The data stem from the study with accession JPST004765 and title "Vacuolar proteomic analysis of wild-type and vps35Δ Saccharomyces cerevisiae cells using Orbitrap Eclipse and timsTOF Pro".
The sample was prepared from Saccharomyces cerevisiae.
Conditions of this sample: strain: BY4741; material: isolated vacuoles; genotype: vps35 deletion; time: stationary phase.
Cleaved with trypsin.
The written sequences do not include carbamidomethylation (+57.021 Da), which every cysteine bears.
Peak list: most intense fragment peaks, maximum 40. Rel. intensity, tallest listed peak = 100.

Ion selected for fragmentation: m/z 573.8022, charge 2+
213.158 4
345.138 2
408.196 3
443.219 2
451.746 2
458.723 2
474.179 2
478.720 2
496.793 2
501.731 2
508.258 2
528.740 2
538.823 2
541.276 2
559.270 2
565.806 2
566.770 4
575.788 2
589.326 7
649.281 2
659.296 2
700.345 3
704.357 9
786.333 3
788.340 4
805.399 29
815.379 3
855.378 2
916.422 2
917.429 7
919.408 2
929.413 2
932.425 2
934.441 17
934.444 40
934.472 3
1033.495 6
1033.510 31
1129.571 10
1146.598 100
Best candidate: IVETDQEGKK - 0.99
Modifications: none; Elemental formula: C48H83N13O19; Theoretical neutral mass: 1145.5928 Da; Bonds covered: 6 of 9; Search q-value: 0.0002; Taxon: Saccharomyces cerevisiae; Observed mass: 1145.590 Da; Residues the ladder does not order: Q6-E7, G8-K10
Fragment assignments: 1146.598 precursor, 934.444 y8, 1033.510 y9, 805.399 y7, 704.357 y6, 589.326 y5, 213.158 b2, 815.379 b7, 508.258 y9-H2O^2, 443.219 QEGK internal, 458.723 y8-H2O^2, 916.422 y8-H2O, 345.138 TDQ internal, 474.179 ETDQ internal, 855.378 b8-NH3